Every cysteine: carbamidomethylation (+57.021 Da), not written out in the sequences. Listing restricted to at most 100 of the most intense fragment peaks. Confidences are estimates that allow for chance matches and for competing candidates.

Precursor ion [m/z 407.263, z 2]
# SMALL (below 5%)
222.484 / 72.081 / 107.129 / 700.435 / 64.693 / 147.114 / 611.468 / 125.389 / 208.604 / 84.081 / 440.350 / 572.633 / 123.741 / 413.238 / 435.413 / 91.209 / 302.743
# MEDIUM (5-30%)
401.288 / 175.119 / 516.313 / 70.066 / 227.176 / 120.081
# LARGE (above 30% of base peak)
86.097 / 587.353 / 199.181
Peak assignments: 175.12 -> y1 +R; 401.29 -> y3 +II; 516.31 -> y4 +D; 587.35 -> y5 +A; 700.44 -> y6 +I; 227.18 -> b2 +LI; 413.24 -> b4 +AD; 199.18 -> a2; 86.10 -> imm L/I
Sequence: LIADIIR, fairly high, 95%
Molecular formula: C37H68N10O10; Matched intensity: 82%; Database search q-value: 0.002; Observed mass: 812.511 Da; Residues the ladder does not order: none

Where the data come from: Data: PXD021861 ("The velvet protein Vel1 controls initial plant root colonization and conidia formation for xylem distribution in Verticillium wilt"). Sample organism: Verticillium dahliae JR2. Mycelium grown 72 h in potato dextrose medium; lysate GFP-Trap pull-down, glycine elution, chloroform-methanol precipitation, RapiGest, trypsin digestion, StageTip cleanup; nanoLC on PepMap C18 50 cm column, Q Exactive HF, HCD, label-free quantification. Recorded for this sample: strain: JR2; material: mycelium; medium: potato dextrose medium; time: 72 h growth; extract: GFP-Trap affinity pull-down. Digested with trypsin. Mass spectrometer: Q Exactive HF. Fragment m/z values are singly charged equivalents where a charge could be assigned, and as recorded otherwise.